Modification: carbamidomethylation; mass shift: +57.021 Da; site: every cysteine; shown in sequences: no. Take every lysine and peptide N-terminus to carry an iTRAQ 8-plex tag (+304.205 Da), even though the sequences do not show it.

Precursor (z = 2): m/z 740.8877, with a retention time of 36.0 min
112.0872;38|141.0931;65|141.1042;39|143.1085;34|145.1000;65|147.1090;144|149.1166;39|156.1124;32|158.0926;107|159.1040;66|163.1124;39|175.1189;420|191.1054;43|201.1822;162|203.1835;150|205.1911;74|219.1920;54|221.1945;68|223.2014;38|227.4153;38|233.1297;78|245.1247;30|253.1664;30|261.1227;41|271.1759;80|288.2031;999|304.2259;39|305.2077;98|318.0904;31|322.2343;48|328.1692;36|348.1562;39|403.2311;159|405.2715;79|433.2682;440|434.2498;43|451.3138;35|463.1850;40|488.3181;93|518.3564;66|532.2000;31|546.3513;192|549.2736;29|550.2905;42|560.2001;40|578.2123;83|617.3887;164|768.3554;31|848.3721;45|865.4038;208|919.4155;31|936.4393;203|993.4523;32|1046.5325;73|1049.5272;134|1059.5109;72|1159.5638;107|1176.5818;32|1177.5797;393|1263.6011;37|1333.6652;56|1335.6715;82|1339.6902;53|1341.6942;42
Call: MNAQEDLLSR (0.90)
PTMs: only the fixed ones
Formula: C54[13C]7H105N18[15N]O21S
Precursor mass error: -3.4 ppm
Explained intensity: 12%
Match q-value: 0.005
Measured neutral mass: 1479.761 Da
Labelled peaks:
112.0872;38 = immonium R-NH3|141.0931;65 = ?|141.1042;39 = ?|143.1085;34 = ?|145.1000;65 = ?|147.1090;144 = ?|149.1166;39 = ?|156.1124;32 = ?|158.0926;107 = y1-NH3|159.1040;66 = ?|163.1124;39 = ?|175.1189;420 = y1|191.1054;43 = ?|201.1822;162 = ?|203.1835;150 = ?|205.1911;74 = ?|219.1920;54 = ?|221.1945;68 = ?|223.2014;38 = ?|227.4153;38 = ?|233.1297;78 = ?|245.1247;30 = y2-NH3|253.1664;30 = ?|261.1227;41 = ?|271.1759;80 = ?|288.2031;999 = ?|304.2259;39 = ?|305.2077;98 = ?|318.0904;31 = ?|322.2343;48 = ?|328.1692;36 = ?|348.1562;39 = ?|403.2311;159 = ?|405.2715;79 = ?|433.2682;440 = ?|434.2498;43 = ?|451.3138;35 = ?|463.1850;40 = ?|488.3181;93 = y4|518.3564;66 = ?|532.2000;31 = ?|546.3513;192 = ?|549.2736;29 = ?|550.2905;42 = b2|560.2001;40 = ?|578.2123;83 = ?|617.3887;164 = ?|768.3554;31 = ?|848.3721;45 = ?|865.4038;208 = ?|919.4155;31 = ?|936.4393;203 = ?|993.4523;32 = b6|1046.5325;73 = ?|1049.5272;134 = ?|1059.5109;72 = ?|1159.5638;107 = ?|1176.5818;32 = ?|1177.5797;393 = ?|1263.6011;37 = ?|1333.6652;56 = ?|1335.6715;82 = ?|1339.6902;53 = ?|1341.6942;42 = ?

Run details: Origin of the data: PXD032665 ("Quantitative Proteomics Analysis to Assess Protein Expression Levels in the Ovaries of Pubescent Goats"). Sample from Capra hircus. Experimental condition: strain: Anhui white goat; material: ovary; itraq mix: prepubertal and pubertal ovaries. The protease here was trypsin. For these measurements the instrument was Q Exactive HF.